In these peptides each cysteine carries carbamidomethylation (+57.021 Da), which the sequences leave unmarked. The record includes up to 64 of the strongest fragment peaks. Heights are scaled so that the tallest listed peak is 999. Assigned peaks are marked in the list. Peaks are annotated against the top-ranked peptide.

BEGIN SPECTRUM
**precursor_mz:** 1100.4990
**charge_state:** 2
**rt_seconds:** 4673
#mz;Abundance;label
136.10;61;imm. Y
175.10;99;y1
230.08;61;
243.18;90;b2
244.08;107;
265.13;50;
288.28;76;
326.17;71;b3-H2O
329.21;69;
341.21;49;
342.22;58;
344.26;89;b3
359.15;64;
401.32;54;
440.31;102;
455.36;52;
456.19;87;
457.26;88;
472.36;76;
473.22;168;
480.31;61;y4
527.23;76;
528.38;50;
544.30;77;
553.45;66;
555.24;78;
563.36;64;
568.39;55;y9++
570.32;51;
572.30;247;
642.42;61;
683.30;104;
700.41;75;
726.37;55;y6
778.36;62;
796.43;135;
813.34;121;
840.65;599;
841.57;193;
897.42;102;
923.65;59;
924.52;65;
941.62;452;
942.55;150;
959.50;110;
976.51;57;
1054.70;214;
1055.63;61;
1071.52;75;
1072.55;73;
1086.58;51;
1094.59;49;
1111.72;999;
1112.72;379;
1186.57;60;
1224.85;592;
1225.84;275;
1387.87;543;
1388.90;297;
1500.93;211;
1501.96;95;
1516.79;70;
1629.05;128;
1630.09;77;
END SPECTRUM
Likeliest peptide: LETYLSDQDFFDVFSM(+15.99)AR
Chance of being right: 0.90
Other contenders: none found
Precursor error: +0.2 ppm
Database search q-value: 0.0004
Order not fixed by the main ion series: L1-E2, Y4-D9, F10-D12, V13-F14, S15-A17

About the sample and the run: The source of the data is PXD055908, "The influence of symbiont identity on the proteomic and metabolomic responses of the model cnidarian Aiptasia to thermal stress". Sample species: Exaiptasia diaphana. Sample details: material: host tissue fraction (symbionts removed). The protein sample was treated with trypsin for digestion. Peptides were fragmented with HCD and the spectra were recorded on Orbitrap Fusion Lumos. MS2 resolution: low (0.5 m/z tolerance).